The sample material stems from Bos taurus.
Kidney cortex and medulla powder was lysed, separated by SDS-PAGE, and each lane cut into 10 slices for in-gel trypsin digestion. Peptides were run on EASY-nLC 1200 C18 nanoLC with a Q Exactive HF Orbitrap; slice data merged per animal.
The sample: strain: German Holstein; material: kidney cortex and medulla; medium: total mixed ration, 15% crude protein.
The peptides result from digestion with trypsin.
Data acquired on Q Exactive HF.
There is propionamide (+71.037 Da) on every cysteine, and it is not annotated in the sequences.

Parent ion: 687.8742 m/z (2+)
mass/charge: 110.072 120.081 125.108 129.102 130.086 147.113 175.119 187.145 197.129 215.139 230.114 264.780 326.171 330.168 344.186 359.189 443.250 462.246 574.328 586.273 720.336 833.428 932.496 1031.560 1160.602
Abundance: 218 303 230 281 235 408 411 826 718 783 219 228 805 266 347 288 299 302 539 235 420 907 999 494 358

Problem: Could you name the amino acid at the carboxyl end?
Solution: Lysine, i.e. K.

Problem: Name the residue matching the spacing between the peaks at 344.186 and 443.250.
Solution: Here the gap is 99.064, a match for valine (V) with its residue mass of 99.068.

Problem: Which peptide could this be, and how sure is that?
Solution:
  ITEVVLEEDVTK [firm, 99%]

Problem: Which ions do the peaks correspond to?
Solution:
- 129.10: y1-H2O
- 130.09: y1-NH3
- 147.11: y1
- 187.15: a2
- 197.13: b2-H2O
- 215.14: b2
- 326.17: b3-H2O
- 330.17: internal-TEV
- 344.19: b3
- 443.25: b4
- 720.34: y6
- 833.43: y7
- 932.50: y8
- 1031.56: y9
- 1160.60: y10

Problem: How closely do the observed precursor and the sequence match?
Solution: The error is +3.5 ppm, given a calculated m/z of 687.8718.

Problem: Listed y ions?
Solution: y1, y6, y7, y8, y9 and y10.